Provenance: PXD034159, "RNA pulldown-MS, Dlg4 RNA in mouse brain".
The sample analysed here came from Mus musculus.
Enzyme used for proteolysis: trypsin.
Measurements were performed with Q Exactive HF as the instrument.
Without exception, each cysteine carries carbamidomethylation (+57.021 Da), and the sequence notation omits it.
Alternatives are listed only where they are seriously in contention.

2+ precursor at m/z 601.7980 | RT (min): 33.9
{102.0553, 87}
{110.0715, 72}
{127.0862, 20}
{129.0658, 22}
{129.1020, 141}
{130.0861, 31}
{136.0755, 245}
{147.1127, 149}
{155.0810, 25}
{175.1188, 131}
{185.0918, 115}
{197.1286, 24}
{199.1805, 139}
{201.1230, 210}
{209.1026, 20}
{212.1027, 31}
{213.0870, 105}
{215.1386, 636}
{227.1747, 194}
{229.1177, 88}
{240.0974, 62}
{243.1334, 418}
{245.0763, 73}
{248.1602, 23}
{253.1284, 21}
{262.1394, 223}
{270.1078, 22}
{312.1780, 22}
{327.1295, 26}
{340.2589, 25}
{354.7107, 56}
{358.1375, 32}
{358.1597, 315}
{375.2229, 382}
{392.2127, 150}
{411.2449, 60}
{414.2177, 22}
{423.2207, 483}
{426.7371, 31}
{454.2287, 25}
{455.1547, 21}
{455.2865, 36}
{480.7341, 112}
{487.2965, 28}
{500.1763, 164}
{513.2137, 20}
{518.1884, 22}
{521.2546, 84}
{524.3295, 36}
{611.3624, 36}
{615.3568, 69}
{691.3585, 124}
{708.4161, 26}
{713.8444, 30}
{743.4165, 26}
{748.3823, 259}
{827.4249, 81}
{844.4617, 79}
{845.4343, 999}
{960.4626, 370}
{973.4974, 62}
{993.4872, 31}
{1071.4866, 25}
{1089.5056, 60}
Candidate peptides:
* LEDPGGLEGSTK | very strong
Formula: C50H83N13O21; Calculated monoisotopic mass: 1201.5826 Da; Share of listed intensity explained: 65%; Bonds covered: 9 of 11; From protein: Protein phosphatase 1 regulatory subunit 12B (Ppp1r12b, Q8BG95); Species: Mus musculus
Fragment annotation: 102.0553 [E immonium]; 127.0862 [PG-CO internal]; 129.1020 [y1-H2O]; 130.0861 [y1-NH3]; 147.1127 [y1]; 155.0810 [PG internal]; 185.0918 [DP-CO internal]; 212.1027 [PGG internal]; 213.0870 [DP internal]; 215.1386 [a2]; 243.1334 [b2]; 245.0763 [ED internal]; 248.1602 [y2]; 270.1078 [DPG internal]; 327.1295 [DPGG internal]; 358.1597 [b3]; 392.2127 [y4]; 414.2177 [y9-H2O(2+)]; 423.2207 [y9(2+)]; 454.2287 [PGGLE internal]; 480.7341 [y10(2+)]; 521.2546 [y5]; 691.3585 [y7]; 748.3823 [y8]; 827.4249 [y9-H2O]; 845.4343 [y9]; 960.4626 [y10]; 1071.4866 [y11-H2O]; 1089.5056 [y11]
Likely also present: DLETQQALQR/2 at m/z 601.31, with 175.1188 [y1]; 229.1177 [b2]; 487.2965 [y4]; 615.3568 [y5]; 743.4165 [y6]; 844.4617 [y7]; 973.4974 [y8]